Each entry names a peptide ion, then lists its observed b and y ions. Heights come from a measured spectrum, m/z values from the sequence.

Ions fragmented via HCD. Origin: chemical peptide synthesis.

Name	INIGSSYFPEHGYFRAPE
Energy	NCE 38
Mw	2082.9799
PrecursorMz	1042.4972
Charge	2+
  Ion m/z Abund (%) assignment
=============================
  148.060         2        y1
  228.134       100        b2
  245.113        18        y2
  316.150         3        y3
  341.218         5        b3
  398.240         2        b4
  472.251         9        y4
  485.272         1        b5
  553.257         2     y9 2+
  572.304         1        b6
  601.783         8    y10 2+
  619.320        12        y5
  675.317         4    y11 2+
  733.341         1    b13 2+
  782.383         7        y6
  839.405        33        y7
  872.392         1    y15 2+
  976.464        35        y8
 1105.506         7        y9
 1202.559        67       y10
 1349.627        20       y11
 1512.691         7       y12
 1599.723         8       y13
 1686.755         4       y14
 1743.776        11       y15
 1856.860         2       y16
END

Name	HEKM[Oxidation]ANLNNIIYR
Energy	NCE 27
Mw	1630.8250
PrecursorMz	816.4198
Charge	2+
  Ion m/z Abund (%) assignment
=============================
  175.119        21        y1
  267.109       100        b2
  338.182        22        y2
  395.204        30        b3
  542.239        15        b4
  683.369        80    y11 2+
  747.890        58    y12 2+
 1019.563        21        y8
 1090.600        47        y9
 1237.636        37       y10
 1365.731        60       y11
END

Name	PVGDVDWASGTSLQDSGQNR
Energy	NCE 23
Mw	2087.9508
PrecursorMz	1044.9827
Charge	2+
  Ion m/z Abund (%) assignment
=============================
  175.119        12        y1
  197.128         5        b2
  289.162         4        y2
  369.177        46        b4
  468.245        35        b5
  474.242        15        y4
  561.274        69        y5
  583.272        81        b6
  676.301        42        y6
  769.352        45        b7
  804.359        39        y7
  840.389        61        b8
  917.444        24        y8
  918.411         7    y17 2+
  927.421        31        b9
  946.922        44    y18 2+
  984.442        12       b10
 1004.476        40        y9
 1085.490        15       b11
 1105.523        15       y10
 1162.545        56       y11
 1249.577       100       y12
 1285.606         6       b13
 1320.614        51       y13
 1506.693        43       y14
 1528.691        17       b15
 1621.720        13       y15
END

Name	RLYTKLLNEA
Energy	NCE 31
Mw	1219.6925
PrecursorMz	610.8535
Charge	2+
  Ion m/z Abund (%) assignment
=============================
  219.098        13        y2
  270.192         6        b2
  331.703         2     b5 2+
  333.140        29        y3
  388.245        21     b6 2+
  433.256        20        b3
  444.787        44     b7 2+
  446.225        11        y4
  501.808        20     b8 2+
  534.303        37        b4
  559.309         3        y5
  566.330        58     b9 2+
  662.398        58        b5
  687.404         3        y6
  775.482        77        b6
  788.451         4        y7
  888.567       100        b7
  951.515         2        y8
 1002.609        16        b8
 1064.599         3        y9
END

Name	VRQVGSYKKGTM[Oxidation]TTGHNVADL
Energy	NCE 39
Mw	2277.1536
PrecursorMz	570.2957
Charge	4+
  Ion m/z Abund (%) assignment
=============================
  132.102       100        y1
  192.621         4     b3 2+
  247.129        59        y2
  256.177        17        b2
  384.235        31        b3
  483.304        12        b4
  523.809        25     b9 2+
  537.615         6    b15 3+
  540.325        20        b5
  552.320        14    b10 2+
  583.302        66    b16 3+
  602.844        13    b11 2+
  621.316        73    b17 3+
  627.357        37        b6
  654.339         8    b18 3+
  777.409         8    b14 2+
  790.421        46        b7
  805.920        43    b15 2+
  874.449        13    b16 2+
  918.516        58        b8
  931.471         7    b17 2+
END

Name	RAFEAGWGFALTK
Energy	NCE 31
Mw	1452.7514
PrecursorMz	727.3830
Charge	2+
  Ion m/z Abund (%) assignment
=============================
  147.113        43        y1
  248.160        89        y2
  361.245        28        y3
  375.214         2        b3
  409.701         3     b7 2+
  432.282        21        y4
  438.212        25     b8 2+
  504.257        12        b4
  511.746        18     b9 2+
  547.264        15    b10 2+
  575.294         9        b5
  579.350         3        y5
  632.315        13        b6
  636.372        10        y6
  654.330        13    b12 2+
  818.394        23        b7
  875.416        80        b8
  879.472         7        y8
  950.509         6        y9
 1022.484        47        b9
 1093.521       100       b10
 1206.605        58       b11
 1307.653        22       b12
END

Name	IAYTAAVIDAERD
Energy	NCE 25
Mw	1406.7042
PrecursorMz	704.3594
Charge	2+
  Ion m/z Abund (%) assignment
=============================
  185.128        41        b2
  290.146         8        y2
  348.192        23        b3
  409.206         1     y7 2+
  419.188         7        y3
  449.239        21        b4
  480.243         2     y9 2+
  490.226        19        y4
  520.277        21        b5
  530.767         2    y10 2+
  591.314        27        b6
  605.253        51        y5
  612.299        25    y11 2+
  637.841         7    b12 2+
  647.817         1    y12 2+
  690.382        24        b7
  718.337       100        y6
  803.466         5        b8
  817.405        70        y7
  888.442        97        y8
  918.493         2        b9
  959.479        58        y9
  989.530         1       b10
 1060.527        46       y10
 1118.573         1       b11
 1223.590        26       y11
 1294.627         9       y12
END

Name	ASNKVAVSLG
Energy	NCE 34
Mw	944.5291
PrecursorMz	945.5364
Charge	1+
  Ion m/z Abund (%) assignment
=============================
  159.076         6        b2
  189.123         1        y2
  273.119        16        b3
  401.214        36        b4
  500.283       100        b5
  571.320        68        b6
  670.388        28        b7
  673.424         2        y7
  757.420         5        b8
  870.504         4        b9
END